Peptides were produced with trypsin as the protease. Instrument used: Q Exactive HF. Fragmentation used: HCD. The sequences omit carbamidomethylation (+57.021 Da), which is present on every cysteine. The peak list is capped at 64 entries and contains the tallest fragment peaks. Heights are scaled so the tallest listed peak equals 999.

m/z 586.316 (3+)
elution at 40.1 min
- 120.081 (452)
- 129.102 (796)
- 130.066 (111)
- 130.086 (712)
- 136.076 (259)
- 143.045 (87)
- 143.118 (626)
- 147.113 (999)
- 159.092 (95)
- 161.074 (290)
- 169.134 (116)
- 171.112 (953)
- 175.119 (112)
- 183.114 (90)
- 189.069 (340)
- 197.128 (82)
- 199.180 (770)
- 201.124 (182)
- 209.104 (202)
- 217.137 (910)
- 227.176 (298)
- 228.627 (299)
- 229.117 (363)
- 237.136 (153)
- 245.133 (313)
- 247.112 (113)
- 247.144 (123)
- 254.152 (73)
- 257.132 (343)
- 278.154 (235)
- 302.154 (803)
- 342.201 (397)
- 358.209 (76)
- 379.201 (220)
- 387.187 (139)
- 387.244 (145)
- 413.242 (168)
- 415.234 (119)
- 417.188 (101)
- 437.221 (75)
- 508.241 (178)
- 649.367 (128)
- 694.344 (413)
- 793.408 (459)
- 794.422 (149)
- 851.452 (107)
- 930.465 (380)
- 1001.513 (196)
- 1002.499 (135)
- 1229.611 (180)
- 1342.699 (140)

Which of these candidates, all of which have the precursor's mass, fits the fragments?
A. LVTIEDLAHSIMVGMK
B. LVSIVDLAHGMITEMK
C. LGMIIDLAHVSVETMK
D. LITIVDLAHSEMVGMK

C

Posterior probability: 0.99
Explained peaks: [(129.102, "y1-H2O"), (130.086, "y1-NH3"), (143.118, "a2"), (147.113, "y1"), (161.074, "int. GM-CO"), (171.112, "b2"), (189.069, "int. GM"), (199.180, "int. II-CO"), (201.124, "int. ID-CO"), (209.104, "int. AH"), (217.137, "int. MI-CO"), (227.176, "int. II"), (229.117, "int. ID"), (237.136, "int. HV"), (245.133, "int. MI"), (278.154, "y2"), (302.154, "b3"), (342.201, "int. IID"), (379.201, "y3"), (387.244, "a4"), (415.234, "b4"), (508.241, "y4"), (694.344, "y6"), (793.408, "y7"), (930.465, "y8"), (1001.513, "y9"), (1229.611, "y11"), (1342.699, "y12")]